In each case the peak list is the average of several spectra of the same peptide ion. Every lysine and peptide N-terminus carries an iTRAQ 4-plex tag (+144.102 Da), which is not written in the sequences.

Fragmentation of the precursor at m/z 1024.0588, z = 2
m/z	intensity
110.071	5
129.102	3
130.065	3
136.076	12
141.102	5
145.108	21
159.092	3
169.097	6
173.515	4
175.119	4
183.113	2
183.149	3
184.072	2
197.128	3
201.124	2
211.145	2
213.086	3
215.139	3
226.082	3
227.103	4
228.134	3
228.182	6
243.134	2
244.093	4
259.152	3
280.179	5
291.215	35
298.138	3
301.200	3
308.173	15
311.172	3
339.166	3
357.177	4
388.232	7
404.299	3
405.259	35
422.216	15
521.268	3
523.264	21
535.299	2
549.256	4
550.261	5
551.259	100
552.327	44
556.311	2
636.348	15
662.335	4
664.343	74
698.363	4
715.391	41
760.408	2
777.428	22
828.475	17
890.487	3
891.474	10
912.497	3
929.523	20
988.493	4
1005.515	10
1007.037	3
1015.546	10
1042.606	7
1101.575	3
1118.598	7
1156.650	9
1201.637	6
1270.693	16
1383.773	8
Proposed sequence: YNELLNNLTLYFNK - very high, 99%
Formula: C90[13C]6H147N21[15N]2O26
Theoretical neutral mass: 2046.1030 Da
Bonds covered: 13 of 13
Peak identities:
m/z 551.259: b3
m/z 664.343: b4
m/z 552.327: y3
m/z 715.391: y4
m/z 405.259: y2
m/z 291.215: y1
m/z 777.428: b5
m/z 523.264: a3
m/z 145.108: tag ion
m/z 929.523: y6
m/z 828.475: y5
m/z 1270.693: y9
m/z 308.173: b1
m/z 636.348: a4
m/z 422.216: b2
m/z 136.076: Y immonium
m/z 1015.546: precursor-NH3++
m/z 891.474: b6
m/z 1005.515: b7
m/z 1156.650: y8
m/z 1383.773: y10
m/z 1042.606: y7
m/z 388.232: y2-NH3
m/z 1118.598: b8
m/z 1201.637: b9-H2O
m/z 280.179: a1
m/z 698.363: y4-NH3
m/z 357.177: internal NEL
m/z 244.093: internal NE
m/z 988.493: b7-NH3
m/z 215.139: internal LT
m/z 228.134: internal LN
m/z 1101.575: b8-NH3
m/z 339.166: internal NEL-H2O
m/z 197.128: internal LT-H2O
m/z 912.497: y6-NH3
m/z 226.082: internal NE-H2O
m/z 243.134: internal EL
m/z 535.299: y3-NH3
m/z 760.408: b5-NH3

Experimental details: Organism of origin: Plasmodium falciparum. How were the ions fragmented? By HCD.